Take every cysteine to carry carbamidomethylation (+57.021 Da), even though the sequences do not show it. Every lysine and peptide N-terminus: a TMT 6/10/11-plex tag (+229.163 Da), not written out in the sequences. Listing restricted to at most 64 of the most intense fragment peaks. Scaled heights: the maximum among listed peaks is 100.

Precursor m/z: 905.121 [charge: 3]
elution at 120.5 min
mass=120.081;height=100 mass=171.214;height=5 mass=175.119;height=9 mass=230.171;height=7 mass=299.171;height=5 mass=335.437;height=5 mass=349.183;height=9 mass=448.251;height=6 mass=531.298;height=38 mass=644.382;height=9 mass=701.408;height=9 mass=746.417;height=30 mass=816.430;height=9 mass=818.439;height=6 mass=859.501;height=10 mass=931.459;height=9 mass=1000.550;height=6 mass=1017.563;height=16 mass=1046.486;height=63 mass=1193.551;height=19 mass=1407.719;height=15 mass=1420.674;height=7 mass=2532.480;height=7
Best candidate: SVDLGDDDFLGGFEGTLGQIVSSR (99%)
Modified residues: only the fixed ones
Formula: C115[13C]4H186N29[15N]O42
Matched intensity: 94%
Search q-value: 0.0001
Protein match: Copine-3 (cpne1, A0A8M2BH47)
Taxon: Danio rerio
Observed mass: 2712.341 Da
Order taken from the database: S1-D3, F13-E14, G15-T16, G18-I20
What each peak is:
175.119: y1
349.183: y3
448.251: y4
746.417: y7
859.501: y8
1017.563: y10
1407.719: y14
531.298: b3
644.382: b4
701.408: b5
816.430: b6
931.459: b7
1046.486: b8
1193.551: b9
1420.674: b12
1000.550: y10-17
299.171: internal LGQ
120.081: immonium F
230.171: tag ion

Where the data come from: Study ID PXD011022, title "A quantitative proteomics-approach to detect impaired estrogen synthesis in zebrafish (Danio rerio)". Biological source: Danio rerio. Recorded for this sample: material: liver; time: 21 days exposure. Protease for the digest: trypsin. The mass spectrometer was Q Exactive.